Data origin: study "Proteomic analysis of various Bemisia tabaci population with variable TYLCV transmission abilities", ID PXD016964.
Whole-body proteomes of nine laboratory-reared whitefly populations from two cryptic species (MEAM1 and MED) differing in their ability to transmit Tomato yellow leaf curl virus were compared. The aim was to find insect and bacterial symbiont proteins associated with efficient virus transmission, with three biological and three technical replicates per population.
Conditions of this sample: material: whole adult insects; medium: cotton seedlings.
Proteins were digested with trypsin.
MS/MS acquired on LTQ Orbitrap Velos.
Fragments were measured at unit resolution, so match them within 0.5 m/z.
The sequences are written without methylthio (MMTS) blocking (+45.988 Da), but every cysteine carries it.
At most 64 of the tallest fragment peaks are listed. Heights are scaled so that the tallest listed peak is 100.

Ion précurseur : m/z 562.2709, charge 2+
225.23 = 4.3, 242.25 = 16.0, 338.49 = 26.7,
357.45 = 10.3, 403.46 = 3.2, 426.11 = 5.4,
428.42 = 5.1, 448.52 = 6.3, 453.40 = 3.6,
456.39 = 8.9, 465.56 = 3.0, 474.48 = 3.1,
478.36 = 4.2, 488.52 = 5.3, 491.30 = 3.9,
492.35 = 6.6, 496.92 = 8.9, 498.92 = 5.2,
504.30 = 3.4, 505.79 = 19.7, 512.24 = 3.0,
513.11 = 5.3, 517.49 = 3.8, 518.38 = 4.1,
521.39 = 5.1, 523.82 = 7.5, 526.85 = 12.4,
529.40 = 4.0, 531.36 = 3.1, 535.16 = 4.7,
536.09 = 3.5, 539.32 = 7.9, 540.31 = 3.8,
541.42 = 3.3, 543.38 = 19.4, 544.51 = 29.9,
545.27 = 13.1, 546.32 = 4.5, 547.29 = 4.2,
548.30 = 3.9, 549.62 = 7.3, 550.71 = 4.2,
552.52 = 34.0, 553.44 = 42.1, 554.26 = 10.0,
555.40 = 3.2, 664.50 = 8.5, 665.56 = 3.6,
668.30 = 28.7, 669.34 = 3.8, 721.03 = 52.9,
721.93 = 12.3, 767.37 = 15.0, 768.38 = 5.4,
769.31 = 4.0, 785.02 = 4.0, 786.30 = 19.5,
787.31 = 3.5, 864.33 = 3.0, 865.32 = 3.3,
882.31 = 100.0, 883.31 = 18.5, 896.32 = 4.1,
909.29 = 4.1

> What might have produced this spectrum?
IQDVNTDYR 99%

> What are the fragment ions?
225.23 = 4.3 [b2-NH3+], 242.25 = 16.0 [b2+], 338.49 = 26.7 [?],
357.45 = 10.3 [?], 403.46 = 3.2 [?], 426.11 = 5.4 [?],
428.42 = 5.1 [?], 448.52 = 6.3 [?], 453.40 = 3.6 [y3+],
456.39 = 8.9 [b4+], 465.56 = 3.0 [?], 474.48 = 3.1 [?],
478.36 = 4.2 [?], 488.52 = 5.3 [?], 491.30 = 3.9 [?],
492.35 = 6.6 [?], 496.92 = 8.9 [y8-H2O++], 498.92 = 5.2 [?],
504.30 = 3.4 [?], 505.79 = 19.7 [y8++], 512.24 = 3.0 [?],
513.11 = 5.3 [?], 517.49 = 3.8 [?], 518.38 = 4.1 [?],
521.39 = 5.1 [?], 523.82 = 7.5 [?], 526.85 = 12.4 [?],
529.40 = 4.0 [?], 531.36 = 3.1 [?], 535.16 = 4.7 [?],
536.09 = 3.5 [?], 539.32 = 7.9 [?], 540.31 = 3.8 [?],
541.42 = 3.3 [?], 543.38 = 19.4 [?], 544.51 = 29.9 [?],
545.27 = 13.1 [?], 546.32 = 4.5 [?], 547.29 = 4.2 [?],
548.30 = 3.9 [?], 549.62 = 7.3 [?], 550.71 = 4.2 [?],
552.52 = 34.0 [?], 553.44 = 42.1 [prec-H2O++], 554.26 = 10.0 [?],
555.40 = 3.2 [?], 664.50 = 8.5 [?], 665.56 = 3.6 [?],
668.30 = 28.7 [y5+], 669.34 = 3.8 [y5+ isotope], 721.03 = 52.9 [?],
721.93 = 12.3 [?], 767.37 = 15.0 [y6+], 768.38 = 5.4 [?],
769.31 = 4.0 [?], 785.02 = 4.0 [?], 786.30 = 19.5 [b7+],
787.31 = 3.5 [b7+ isotope], 864.33 = 3.0 [y7-H2O+], 865.32 = 3.3 [?],
882.31 = 100.0 [y7+], 883.31 = 18.5 [y7+ isotope], 896.32 = 4.1 [?],
909.29 = 4.1 [?]

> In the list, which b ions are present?
b2, b4 and b7.

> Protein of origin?
Tudor domain-containing protein 7 (BEMITA_LOCUS7503, A0A9P0AC23), residues 26 to 34.

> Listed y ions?
y3, y5, y6, y7 and y8.